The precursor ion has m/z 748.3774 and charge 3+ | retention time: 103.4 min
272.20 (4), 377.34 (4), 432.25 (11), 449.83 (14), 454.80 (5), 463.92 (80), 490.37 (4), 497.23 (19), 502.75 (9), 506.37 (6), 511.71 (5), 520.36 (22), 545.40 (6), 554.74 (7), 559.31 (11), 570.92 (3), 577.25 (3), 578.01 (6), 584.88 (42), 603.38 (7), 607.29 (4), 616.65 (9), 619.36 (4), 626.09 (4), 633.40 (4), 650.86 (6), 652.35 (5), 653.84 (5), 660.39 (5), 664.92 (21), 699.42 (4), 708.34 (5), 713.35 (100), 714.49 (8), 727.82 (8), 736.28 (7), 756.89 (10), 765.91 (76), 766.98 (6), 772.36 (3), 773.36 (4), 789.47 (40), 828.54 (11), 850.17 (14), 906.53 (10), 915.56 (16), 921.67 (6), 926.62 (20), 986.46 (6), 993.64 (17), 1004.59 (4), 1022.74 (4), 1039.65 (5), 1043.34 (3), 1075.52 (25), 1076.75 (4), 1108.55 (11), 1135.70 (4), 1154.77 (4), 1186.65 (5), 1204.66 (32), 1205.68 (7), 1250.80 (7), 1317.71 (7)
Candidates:
  (+229.16)-FIIGEHIEC(+57.02)SDPALC(+57.02)PR (99%)
PTMs: a TMT 6/10/11-plex tag on the N-terminus, carbamidomethylation on C9 and carbamidomethylation on C15
Chemical formula: C95[13C]4H156N25[15N]O29S2
Precursor error: +1.2 ppm
Share of listed intensity explained: 73%
Bond coverage: 14 of 16
Organism: Paratrimastix pyriformis
Precursor neutral mass: 2242.110 Da
What each peak is: 272.20 -> y2, 432.25 -> y3, 545.40 -> y4, 616.65 -> y5, 713.35 -> y6, 828.54 -> y7, 915.56 -> y8, 1075.52 -> y9, 1204.66 -> y10, 1317.71 -> y11, 727.82 -> y12^2+, 377.34 -> b1, 490.37 -> b2, 660.39 -> b4, 789.47 -> b5, 926.62 -> b6, 463.92 -> b6^2+, 1039.65 -> b7, 520.36 -> b7^2+, 584.88 -> b8^2+, 664.92 -> b9^2+, 765.91 -> b11^2+, 850.17 -> b13^2+, 906.53 -> b14^2+, 986.46 -> b15^2+, 756.89 -> b11-H2O^2+, 714.49 -> y6 isotope, 1205.68 -> y10 isotope

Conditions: Origin (species): Paratrimastix pyriformis. Sample conditions: material: cells; tmt channels: differential centrifugation subcellular fractions (LOPIT). The peptides come from proteins digested with trypsin. Tandem mass spectra were obtained on Orbitrap Fusion by means of CID fragmentation. Fragment masses are of low resolution, good to about 0.5 m/z.